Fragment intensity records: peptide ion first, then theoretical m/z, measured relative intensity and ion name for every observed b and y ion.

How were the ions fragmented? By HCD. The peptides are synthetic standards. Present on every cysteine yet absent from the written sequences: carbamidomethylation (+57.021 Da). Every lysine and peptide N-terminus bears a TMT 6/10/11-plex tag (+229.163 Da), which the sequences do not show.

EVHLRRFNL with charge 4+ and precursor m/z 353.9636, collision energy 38
{132.102, 4} <y1>
{298.174, 7} <b3²⁺>
{319.191, 2} <y7³⁺>
{340.880, 6} <b6³⁺>
{353.211, 16} <y5²⁺>
{359.213, 100} <b1>
{389.903, 2} <b7³⁺>
{409.753, 9} <y6²⁺>
{427.917, 5} <b8³⁺>
{432.766, 2} <b5²⁺>
{458.281, 34} <b2>
{478.283, 8} <y7²⁺>
{527.817, 3} <y8²⁺>
{549.314, 2} <y4>
{584.351, 1} <b7²⁺>
{595.340, 7} <b3>

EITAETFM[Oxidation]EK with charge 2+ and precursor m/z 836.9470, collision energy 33
{359.213, 100} <b1>
{376.276, 61} <y1>
{472.297, 65} <b2>
{505.318, 22} <y2>
{573.345, 42} <b3>
{644.382, 32} <b4>
{652.354, 4} <y3>
{773.424, 44} <b5>
{874.472, 32} <b6>
{900.470, 11} <y5>
{1021.540, 15} <b7>
{1029.512, 5} <y6>
{1100.550, 5} <y7>
{1201.597, 11} <y8>
{1314.681, 4} <y9>

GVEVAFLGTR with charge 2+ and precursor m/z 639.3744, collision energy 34
{175.119, 85} <y1>
{276.167, 5} <y2>
{287.192, 31} <b1>
{333.188, 15} <y3>
{386.260, 37} <b2>
{446.272, 9} <y4>
{515.303, 64} <b3>
{593.341, 12} <y5>
{614.371, 48} <b4>
{664.378, 25} <y6>
{685.408, 100} <b5>
{763.446, 42} <y7>
{832.477, 85} <b6>
{892.489, 28} <y8>
{945.561, 34} <b7>
{991.557, 11} <y9>
{1002.582, 20} <b8>
{1103.630, 18} <b9>

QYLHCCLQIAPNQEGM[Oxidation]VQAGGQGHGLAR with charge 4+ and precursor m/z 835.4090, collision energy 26
{175.119, 3} <y1>
{246.156, 3} <y2>
{386.221, 3} <b4²⁺>
{416.262, 9} <y4>
{426.725, 6} <y9²⁺>
{462.244, 6} <y10²⁺>
{466.237, 6} <b5²⁺>
{526.273, 3} <y11²⁺>
{546.252, 12} <b6²⁺>
{575.807, 6} <y12²⁺>
{602.794, 18} <b7²⁺>
{608.292, 6} <y18³⁺>
{610.342, 6} <y6>
{634.376, 6} <b3>
{649.325, 3} <y13²⁺>
{666.823, 61} <b8²⁺>
{677.836, 9} <y14²⁺>
{723.365, 58} <b9²⁺>
{742.357, 3} <y15²⁺>
{758.884, 100} <b10²⁺>
{771.435, 9} <b4>
{795.422, 6} <y8>
{803.390, 3} <y23³⁺>
{852.443, 27} <y9>
{864.432, 9} <b12²⁺>
{911.934, 45} <y18²⁺>
{923.481, 24} <y10>
{928.461, 6} <b13²⁺>
{947.453, 24} <y19²⁺>
{992.982, 9} <b14²⁺>
{1003.995, 9} <y20²⁺>
{1021.493, 9} <b15²⁺>
{1051.539, 15} <y11>
{1068.024, 3} <y21²⁺>
{1095.011, 6} <b16²⁺>
{1124.566, 3} <y22²⁺>
{1144.545, 3} <b17²⁺>
{1150.608, 6} <y12>
{1204.580, 3} <b7>

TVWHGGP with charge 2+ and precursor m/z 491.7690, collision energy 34
{116.071, 48} <y1>
{173.092, 16} <y2>
{230.114, 15} <y3>
{331.218, 11} <b1>
{367.172, 19} <y4>
{377.216, 92} <b4²⁺>
{405.727, 100} <b5²⁺>
{430.286, 58} <b2>
{434.237, 84} <b6²⁺>
{553.252, 2} <y5>
{616.366, 89} <b3>
{753.424, 24} <b4>
{810.446, 6} <b5>
{867.467, 3} <b6>

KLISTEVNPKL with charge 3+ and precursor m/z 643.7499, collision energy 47
{132.102, 2} <y1>
{293.710, 10} <y3²⁺>
{294.218, 77} <b1²⁺>
{350.760, 78} <b2²⁺>
{407.302, 51} <b3²⁺>
{450.818, 53} <b4²⁺>
{489.360, 28} <y2>
{501.342, 33} <b5²⁺>
{565.863, 51} <b6²⁺>
{586.413, 100} <y3>
{587.428, 62} <b1>
{615.397, 7} <b7²⁺>
{799.524, 5} <y5>
{813.596, 11} <b3>
{900.628, 7} <b4>
{928.567, 2} <y6>
{1001.676, 6} <b5>
{1029.614, 1} <y7>
{1116.646, 3} <y8>
{1130.719, 11} <b6>
{1229.787, 3} <b7>
{1343.830, 2} <b8>

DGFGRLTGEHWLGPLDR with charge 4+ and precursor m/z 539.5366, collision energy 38
{175.119, 24} <y1>
{250.645, 5} <y4²⁺>
{290.146, 2} <y2>
{345.197, 5} <b1>
{381.708, 4} <b5²⁺>
{402.219, 2} <b2>
{403.230, 3} <y3>
{433.893, 13} <b10³⁺>
{488.774, 1} <b7²⁺>
{495.919, 11} <b11³⁺>
{497.267, 2} <y8²⁺>
{500.283, 15} <y4>
{517.285, 6} <b8²⁺>
{533.614, 4} <b12³⁺>
{549.287, 2} <b3>
{552.621, 3} <b13³⁺>
{557.304, 69} <y5>
{581.806, 100} <b9²⁺>
{606.308, 1} <b4>
{650.336, 94} <b10²⁺>
{670.388, 40} <y6>
{743.375, 3} <b11²⁺>
{856.468, 6} <y7>
{1162.605, 3} <b9>

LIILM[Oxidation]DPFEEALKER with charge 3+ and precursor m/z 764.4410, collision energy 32
{175.119, 5} <y1>
{343.254, 8} <b1>
{423.274, 6} <y5²⁺>
{456.338, 8} <b2>
{487.795, 5} <y6²⁺>
{569.422, 7} <b3>
{674.377, 100} <y9²⁺>
{682.506, 6} <b4>
{731.891, 2} <y10²⁺>
{829.542, 2} <b5>
{845.541, 1} <y5>
{861.950, 2} <y12²⁺>
{918.492, 3} <y13²⁺>
{944.569, 18} <b6>
{974.583, 1} <y6>
{975.034, 4} <y14²⁺>
{1059.102, 2} <b14²⁺>
{1103.626, 1} <y7>
{1347.747, 2} <y9>

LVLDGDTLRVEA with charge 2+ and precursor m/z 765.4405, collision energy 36
{318.166, 5} <y3>
{343.254, 89} <b1>
{442.323, 58} <b2>
{474.267, 7} <y4>
{555.407, 21} <b3>
{587.351, 8} <y5>
{606.861, 39} <b9²⁺>
{656.395, 7} <b10²⁺>
{670.434, 71} <b4>
{688.399, 97} <y6>
{720.917, 34} <b11²⁺>
{727.455, 9} <b5>
{803.426, 4} <y7>
{842.482, 62} <b6>
{860.447, 100} <y8>
{943.530, 26} <b7>
{975.474, 17} <y9>
{1056.614, 7} <b8>
{1088.558, 26} <y10>
{1187.627, 25} <y11>

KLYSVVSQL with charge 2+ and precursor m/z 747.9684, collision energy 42
{132.102, 3} <y1>
{260.160, 2} <y2>
{347.193, 1} <y3>
{475.807, 100} <b4²⁺>
{525.342, 42} <b5²⁺>
{574.876, 17} <b6²⁺>
{587.428, 16} <b1>
{618.392, 6} <b7²⁺>
{700.512, 7} <b2>
{863.576, 9} <b3>
{950.608, 16} <b4>
{1049.676, 7} <b5>
{1148.744, 2} <b6>

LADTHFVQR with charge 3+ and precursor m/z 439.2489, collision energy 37
{175.119, 25} <y1>
{303.178, 10} <y2>
{343.254, 17} <b1>
{343.690, 20} <y5²⁺>
{384.216, 9} <b5²⁺>
{394.214, 4} <y6²⁺>
{402.246, 39} <y3>
{414.291, 17} <b2>
{457.750, 2} <b6²⁺>
{487.246, 1} <y8²⁺>
{507.285, 1} <b7²⁺>
{529.318, 99} <b3>
{549.314, 100} <y4>
{630.366, 38} <b4>
{686.373, 8} <y5>
{767.425, 3} <b5>
{787.421, 3} <y6>
{902.448, 1} <y7>
{973.485, 3} <y8>